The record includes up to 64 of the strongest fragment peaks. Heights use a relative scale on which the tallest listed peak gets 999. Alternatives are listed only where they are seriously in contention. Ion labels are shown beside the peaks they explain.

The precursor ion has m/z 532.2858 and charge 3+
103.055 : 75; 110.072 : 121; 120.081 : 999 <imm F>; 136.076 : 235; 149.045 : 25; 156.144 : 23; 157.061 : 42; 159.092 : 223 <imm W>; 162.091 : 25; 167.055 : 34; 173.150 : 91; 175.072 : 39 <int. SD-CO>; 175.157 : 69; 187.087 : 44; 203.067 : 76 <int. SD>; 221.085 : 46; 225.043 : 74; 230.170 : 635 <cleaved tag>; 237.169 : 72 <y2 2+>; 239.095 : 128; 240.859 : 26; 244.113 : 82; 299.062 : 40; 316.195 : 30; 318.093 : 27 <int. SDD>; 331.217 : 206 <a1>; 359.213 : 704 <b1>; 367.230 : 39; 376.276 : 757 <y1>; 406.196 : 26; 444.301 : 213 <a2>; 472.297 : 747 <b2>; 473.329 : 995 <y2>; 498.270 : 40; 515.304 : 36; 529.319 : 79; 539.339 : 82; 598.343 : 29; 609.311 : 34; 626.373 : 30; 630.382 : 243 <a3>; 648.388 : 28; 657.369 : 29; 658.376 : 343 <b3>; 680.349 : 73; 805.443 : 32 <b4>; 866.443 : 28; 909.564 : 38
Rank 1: [TMT6plex]-ELWFSDDPK[TMT6plex]
ID confidence: 98%
Modified residues: a TMT 6/10/11-plex tag on the N-terminus and a TMT 6/10/11-plex tag on K9
Molecular formula: C69[13C]8H113N13[15N]2O21
Calculated monoisotopic mass: 1593.8445 Da
Precursor mass error: -5.6 ppm
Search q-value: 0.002
Order taken from the database: S5-D7

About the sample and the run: Sample species: Danio rerio. The sample: material: testis; time: 21 days exposure. Enzymatic digestion was performed using trypsin. The data come from Q Exactive.